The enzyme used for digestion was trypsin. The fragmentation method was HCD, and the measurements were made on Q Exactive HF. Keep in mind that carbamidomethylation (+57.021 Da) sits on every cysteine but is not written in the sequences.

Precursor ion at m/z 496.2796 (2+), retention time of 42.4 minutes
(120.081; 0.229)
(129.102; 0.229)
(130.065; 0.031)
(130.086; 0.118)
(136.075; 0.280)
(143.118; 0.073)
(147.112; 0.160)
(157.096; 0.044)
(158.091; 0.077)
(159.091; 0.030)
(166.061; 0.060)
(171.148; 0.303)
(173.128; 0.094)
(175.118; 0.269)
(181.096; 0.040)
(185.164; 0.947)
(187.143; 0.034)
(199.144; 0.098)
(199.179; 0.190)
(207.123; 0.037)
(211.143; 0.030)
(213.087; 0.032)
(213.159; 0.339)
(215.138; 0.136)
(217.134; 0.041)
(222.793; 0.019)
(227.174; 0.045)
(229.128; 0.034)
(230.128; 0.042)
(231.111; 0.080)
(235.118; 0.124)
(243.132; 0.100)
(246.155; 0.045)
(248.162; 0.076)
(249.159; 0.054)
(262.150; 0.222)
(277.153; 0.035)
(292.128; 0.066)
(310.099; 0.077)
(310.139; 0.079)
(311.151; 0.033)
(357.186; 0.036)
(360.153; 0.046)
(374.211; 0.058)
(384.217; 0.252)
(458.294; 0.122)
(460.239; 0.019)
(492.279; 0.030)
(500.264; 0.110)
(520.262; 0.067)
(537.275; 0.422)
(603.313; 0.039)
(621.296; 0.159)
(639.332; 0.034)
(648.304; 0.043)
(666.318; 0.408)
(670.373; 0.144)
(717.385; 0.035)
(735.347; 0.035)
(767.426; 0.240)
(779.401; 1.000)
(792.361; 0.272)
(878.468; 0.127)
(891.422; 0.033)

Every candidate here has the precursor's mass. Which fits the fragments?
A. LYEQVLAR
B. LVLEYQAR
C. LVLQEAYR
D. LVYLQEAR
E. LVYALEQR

Candidate B. Matched fragment ions of the b and y series: 4 for A, 8 for B, 5 for C, 5 for D and 4 for E.

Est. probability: 0.99
Fragment matches: [(175.118, "y1 +R"), (246.155, "y2 +A"), (374.211, "y3 +Q"), (537.275, "y4 +Y"), (666.318, "y5 +E"), (779.401, "y6 +L"), (878.468, "y7 +V"), (213.159, "b2 +LV"), (158.091, "y1-NH3"), (229.128, "y2-NH3"), (357.186, "y3-NH3"), (648.304, "y5-H2O"), (185.164, "a2"), (215.138, "int(LE-CO)"), (243.132, "int(LE)"), (292.128, "int(YQ)"), (136.075, "Y immonium")]